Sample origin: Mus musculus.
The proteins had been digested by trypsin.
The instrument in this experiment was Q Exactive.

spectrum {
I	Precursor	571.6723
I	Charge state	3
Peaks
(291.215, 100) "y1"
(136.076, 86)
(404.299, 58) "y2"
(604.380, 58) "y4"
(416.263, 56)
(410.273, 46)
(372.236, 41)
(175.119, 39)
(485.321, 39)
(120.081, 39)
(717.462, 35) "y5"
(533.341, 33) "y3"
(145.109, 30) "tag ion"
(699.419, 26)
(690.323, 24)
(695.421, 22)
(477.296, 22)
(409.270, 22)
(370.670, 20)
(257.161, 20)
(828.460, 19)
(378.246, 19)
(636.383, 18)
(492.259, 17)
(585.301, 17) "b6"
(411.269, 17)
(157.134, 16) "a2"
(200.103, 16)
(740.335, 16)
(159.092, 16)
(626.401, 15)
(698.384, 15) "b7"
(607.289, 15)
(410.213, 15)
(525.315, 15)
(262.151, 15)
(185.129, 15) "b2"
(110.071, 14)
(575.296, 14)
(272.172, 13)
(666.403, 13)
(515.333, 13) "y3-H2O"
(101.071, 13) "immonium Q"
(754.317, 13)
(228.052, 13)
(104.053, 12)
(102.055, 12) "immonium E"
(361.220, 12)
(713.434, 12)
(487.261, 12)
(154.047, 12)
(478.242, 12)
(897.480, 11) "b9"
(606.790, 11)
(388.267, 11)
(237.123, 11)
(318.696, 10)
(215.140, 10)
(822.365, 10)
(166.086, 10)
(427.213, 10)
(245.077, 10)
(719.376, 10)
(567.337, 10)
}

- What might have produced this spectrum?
  LASQANIAQVLAELK[+144.1021] [almost certain]

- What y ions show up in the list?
  y1, y2, y3, y4 and y5.